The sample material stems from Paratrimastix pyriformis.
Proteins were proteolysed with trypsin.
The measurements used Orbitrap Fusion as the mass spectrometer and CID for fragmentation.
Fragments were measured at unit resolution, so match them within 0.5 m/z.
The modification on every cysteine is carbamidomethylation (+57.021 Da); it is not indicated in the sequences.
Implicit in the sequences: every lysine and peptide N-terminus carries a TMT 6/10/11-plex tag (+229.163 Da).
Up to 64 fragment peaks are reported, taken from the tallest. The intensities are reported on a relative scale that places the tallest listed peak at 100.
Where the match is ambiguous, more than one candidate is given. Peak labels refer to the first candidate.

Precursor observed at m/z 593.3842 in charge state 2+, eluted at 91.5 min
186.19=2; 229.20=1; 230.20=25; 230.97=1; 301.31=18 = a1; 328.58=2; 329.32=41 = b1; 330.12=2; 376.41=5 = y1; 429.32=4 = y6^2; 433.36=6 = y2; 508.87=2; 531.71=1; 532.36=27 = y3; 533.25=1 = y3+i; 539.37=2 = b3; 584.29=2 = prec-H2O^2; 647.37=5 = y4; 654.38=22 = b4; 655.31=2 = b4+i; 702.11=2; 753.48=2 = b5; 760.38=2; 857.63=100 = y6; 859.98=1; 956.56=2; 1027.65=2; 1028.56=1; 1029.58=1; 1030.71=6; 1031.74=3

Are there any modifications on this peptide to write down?
No, there is none to report.

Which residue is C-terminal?
Lysine (K)

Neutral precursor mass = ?
Multiplying (m/z − 1.00728) by 2 gives a neutral mass of 1184.754 Da.

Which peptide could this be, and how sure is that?
1. VPLDVGK (prob. 0.99)

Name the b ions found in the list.
b1, b3, b4 and b5.

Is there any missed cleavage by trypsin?
It has none.